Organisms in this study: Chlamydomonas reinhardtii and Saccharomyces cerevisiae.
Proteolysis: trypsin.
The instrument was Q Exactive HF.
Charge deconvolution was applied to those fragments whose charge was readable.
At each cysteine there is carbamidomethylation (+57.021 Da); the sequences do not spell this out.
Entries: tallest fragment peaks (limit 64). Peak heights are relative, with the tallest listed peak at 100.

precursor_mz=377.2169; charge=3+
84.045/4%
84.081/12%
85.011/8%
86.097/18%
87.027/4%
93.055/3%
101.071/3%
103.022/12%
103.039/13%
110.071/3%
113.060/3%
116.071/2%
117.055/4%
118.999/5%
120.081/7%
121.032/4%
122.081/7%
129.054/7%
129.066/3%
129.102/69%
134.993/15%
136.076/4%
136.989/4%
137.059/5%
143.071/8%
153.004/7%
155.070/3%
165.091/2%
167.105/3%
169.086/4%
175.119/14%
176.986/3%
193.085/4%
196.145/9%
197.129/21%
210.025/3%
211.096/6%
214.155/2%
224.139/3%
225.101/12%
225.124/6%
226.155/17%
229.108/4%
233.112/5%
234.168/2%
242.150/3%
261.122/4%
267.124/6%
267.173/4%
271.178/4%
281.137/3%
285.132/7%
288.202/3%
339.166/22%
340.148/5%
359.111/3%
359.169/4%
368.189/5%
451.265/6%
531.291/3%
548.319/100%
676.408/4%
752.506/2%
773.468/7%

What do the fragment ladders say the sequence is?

In neutral form, the 3+ precursor at m/z 377.2169 has a mass of 1128.629 Da.

y-ion series, C-terminus onward, starting at 19.018 (water plus a proton):
y1 175.119: +156.101 = R
y2 288.202: +113.083 = L/I
y3 451.265: +163.063 = Y
y4 548.319: +97.054 = P
y5 676.408: +128.089 = K
y6 773.468: +97.060 = P
MH+ minus the last y ion: 356.17 = a gap, not read here

Reading, N- to C-terminus: [356.17 Da]PKPYLR (unresolved stretches are given as masses). L = Leu or Ile.

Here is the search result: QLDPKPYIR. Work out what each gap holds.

Gap 356.17 -> QLD (356.170)
Whole peptide: calculated 1128.629 Da, measured 1128.629.

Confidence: very high, 99%
Fragment matches: 84.05: imm(Q-NH3); 84.08: imm(K-NH3); 86.10: imm(L/I); 101.07: a1; 136.08: imm(Y); 175.12: y1; 214.16: a2; 224.14: b2-H2O; 225.12: b2-NH3; 242.15: b2; 271.18: y2-NH3; 288.20: y2; 339.17: b3-H2O; 340.15: b3-NH3; 451.27: y3; 531.29: y4-NH3; 548.32: y4; 676.41: y5; 773.47: y6